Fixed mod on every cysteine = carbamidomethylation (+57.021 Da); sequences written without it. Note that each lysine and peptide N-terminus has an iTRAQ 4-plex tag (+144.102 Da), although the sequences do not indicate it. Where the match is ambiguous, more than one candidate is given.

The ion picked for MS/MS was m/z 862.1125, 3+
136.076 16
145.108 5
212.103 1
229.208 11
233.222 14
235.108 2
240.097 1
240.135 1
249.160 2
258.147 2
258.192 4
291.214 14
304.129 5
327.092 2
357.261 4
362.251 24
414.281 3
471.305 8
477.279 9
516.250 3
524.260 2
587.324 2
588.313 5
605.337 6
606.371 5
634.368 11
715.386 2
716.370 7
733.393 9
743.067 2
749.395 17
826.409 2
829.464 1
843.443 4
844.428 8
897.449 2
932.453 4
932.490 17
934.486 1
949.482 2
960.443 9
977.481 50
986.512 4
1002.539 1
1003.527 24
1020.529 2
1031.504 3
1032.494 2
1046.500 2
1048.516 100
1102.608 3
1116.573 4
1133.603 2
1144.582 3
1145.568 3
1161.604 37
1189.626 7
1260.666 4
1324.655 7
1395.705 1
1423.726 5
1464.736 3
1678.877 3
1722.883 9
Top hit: LVGGYDNNALYASVAAQQQDAK, 99%
Molecular formula: C107[13C]6H178N30[15N]2O37
Calculated mass: 2583.3173 Da
Precursor mass error: -0.6 ppm
Intensity explained: 82%
Bond coverage: 18 of 21
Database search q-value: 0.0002
Observed mass: 2583.316 Da
Peaks accounted for: {"291.214": "y1", "362.251": "y2", "477.279": "y3", "605.337": "y4", "733.393": "y5", "932.490": "y7", "1003.527": "y8", "1189.626": "y10", "1260.666": "y11", "1423.726": "y12", "258.192": "b1", "357.261": "b2", "414.281": "b3", "471.305": "b4", "634.368": "b5", "749.395": "b6", "977.481": "b8", "1048.516": "b9", "1161.604": "b10", "1324.655": "b11", "1395.705": "b12", "587.324": "y4-H2O", "588.313": "y4-NH3", "715.386": "y5-H2O", "716.370": "y5-NH3", "843.443": "y6-H2O", "844.428": "y6-NH3", "960.443": "b8-NH3", "1144.582": "b10-NH3", "1464.736": "b13-H2O", "606.371": "a5", "949.482": "a8", "1133.603": "a10", "235.108": "internal-YA", "136.076": "imm. Y", "145.108": "cleaved tag"}

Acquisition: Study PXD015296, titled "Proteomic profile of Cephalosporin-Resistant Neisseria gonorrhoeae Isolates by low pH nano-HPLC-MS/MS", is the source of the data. The biological source of the sample is Neisseria gonorrhoeae. Sample details: material: cells; medium: GC agar; time: 20 h growth; extract: whole-cell lysate, tryptic peptides; itraq channels: reference strain ATCC 49226 (114) and three cephalosporin-resistant clinical isolates (115, 116, 117). Proteolysis was carried out with trypsin. The mass spectrometer was Q Exactive.